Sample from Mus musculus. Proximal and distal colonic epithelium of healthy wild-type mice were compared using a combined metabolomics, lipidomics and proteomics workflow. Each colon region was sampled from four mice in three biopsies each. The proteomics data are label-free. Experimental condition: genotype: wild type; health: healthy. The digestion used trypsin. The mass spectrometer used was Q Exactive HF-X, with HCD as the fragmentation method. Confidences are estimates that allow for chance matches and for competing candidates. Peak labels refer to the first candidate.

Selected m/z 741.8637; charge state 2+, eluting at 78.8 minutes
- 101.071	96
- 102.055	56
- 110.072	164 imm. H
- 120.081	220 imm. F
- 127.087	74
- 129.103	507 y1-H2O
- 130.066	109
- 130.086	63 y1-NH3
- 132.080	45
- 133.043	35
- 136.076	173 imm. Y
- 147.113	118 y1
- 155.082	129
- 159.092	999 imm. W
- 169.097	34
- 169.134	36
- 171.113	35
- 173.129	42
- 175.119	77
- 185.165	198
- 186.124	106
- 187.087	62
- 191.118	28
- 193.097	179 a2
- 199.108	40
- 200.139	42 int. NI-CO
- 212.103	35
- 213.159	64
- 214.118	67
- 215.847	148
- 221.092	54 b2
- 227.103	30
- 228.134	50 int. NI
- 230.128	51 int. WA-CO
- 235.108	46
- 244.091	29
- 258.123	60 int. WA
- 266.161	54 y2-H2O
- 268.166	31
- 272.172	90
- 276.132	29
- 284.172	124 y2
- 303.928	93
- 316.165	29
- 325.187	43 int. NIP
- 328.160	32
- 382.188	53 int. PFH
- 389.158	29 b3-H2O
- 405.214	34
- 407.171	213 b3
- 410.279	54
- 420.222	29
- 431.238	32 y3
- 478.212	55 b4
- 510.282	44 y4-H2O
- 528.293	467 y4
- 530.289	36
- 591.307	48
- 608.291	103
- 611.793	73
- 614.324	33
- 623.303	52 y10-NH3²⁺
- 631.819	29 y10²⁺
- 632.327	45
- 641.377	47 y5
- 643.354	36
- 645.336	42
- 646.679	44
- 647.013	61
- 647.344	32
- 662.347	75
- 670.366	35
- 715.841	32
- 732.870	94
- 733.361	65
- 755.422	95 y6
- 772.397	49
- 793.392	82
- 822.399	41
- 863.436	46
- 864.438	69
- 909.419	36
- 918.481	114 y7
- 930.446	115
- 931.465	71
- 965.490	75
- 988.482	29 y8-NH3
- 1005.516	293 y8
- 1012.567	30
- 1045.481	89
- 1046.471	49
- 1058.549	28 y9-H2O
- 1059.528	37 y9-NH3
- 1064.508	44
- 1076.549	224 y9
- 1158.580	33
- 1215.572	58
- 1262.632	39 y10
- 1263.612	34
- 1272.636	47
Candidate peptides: {"GYWASYNIPFHK": "almost certain, 99%"}
Mods: none | Molecular formula: C73H95N17O17 | Monoisotopic mass: 1481.7092 Da | Backbone bonds with an ion: 10 of 11 | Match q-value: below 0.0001 | From protein: Phospholipase B-like 1 (Plbd1, Q8VCI0) | Residues: 397-408 | Protein's organism: Mus musculus | Measured neutral mass: 1481.713 Da | Residues whose order the peaks leave open: G1-Y2